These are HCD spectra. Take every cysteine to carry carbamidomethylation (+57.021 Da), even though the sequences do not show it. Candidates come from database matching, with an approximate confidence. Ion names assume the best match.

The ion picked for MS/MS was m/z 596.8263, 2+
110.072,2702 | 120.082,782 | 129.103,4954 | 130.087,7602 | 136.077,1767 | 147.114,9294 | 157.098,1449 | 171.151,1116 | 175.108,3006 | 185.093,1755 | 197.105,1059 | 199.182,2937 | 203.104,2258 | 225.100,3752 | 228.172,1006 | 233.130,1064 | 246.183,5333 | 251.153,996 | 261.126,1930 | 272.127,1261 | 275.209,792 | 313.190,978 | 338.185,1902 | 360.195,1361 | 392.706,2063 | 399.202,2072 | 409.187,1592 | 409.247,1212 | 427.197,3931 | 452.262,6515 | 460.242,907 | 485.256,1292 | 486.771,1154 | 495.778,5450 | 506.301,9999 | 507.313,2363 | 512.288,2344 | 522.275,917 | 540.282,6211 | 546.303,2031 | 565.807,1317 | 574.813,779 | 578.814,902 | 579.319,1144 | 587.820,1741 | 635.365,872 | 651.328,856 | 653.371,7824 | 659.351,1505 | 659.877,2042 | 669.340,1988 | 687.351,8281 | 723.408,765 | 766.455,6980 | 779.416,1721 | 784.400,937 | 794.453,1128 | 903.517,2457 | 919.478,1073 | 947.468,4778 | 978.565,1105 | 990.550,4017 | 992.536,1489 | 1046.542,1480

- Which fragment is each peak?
  147.114 = y1 +K, 246.183 = y2 +V, 409.247 = y3 +Y, 506.301 = y4 +P, 653.371 = y5 +F, 766.455 = y6 +L, 903.517 = y7 +H, 452.262 = y7 2+, 990.550 = y8 +S, 495.778 = y8 2+, 546.303 = y9 2+ +T, 203.104 = b2 +TT, 427.197 = b4 +SH, 540.282 = b5 +L, 687.351 = b6 +F, 784.400 = b7 +P, 392.706 = b7 2+, 947.468 = b8 +Y, 1046.542 = b9 +V, 129.103 = y1-H2O, 130.087 = y1-NH3, 228.172 = y2-H2O, 486.771 = y8-H2O 2+, 185.093 = b2-H2O, 272.127 = b3-H2O, 409.187 = b4-H2O, 522.275 = b5-H2O, 669.340 = b6-H2O, 175.108 = a2, 399.202 = a4, 512.288 = a5, 919.478 = a8, 587.820 = precursor-H2O 2+, 197.105 = SH-CO internal, 225.100 = SH internal, 233.130 = PY-CO internal, 251.153 = HL internal, 261.126 = PY internal, 338.185 = SHL internal, 360.195 = PYV internal, 485.256 = SHLF internal, 110.072 = immonium H, 120.082 = immonium F, 136.077 = immonium Y

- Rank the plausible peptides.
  {"TTSHLFPYVK": 0.99}

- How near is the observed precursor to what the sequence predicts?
  With a calculated m/z of 596.8217, the error comes to +7.7 ppm.

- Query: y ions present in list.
  y1, y2, y3, y4, y5, y6, y7, y8 and y9.

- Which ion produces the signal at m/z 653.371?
  m/z 653.371 is labelled y5, which refers to the last 5 residues (FPYVK), charge 1+.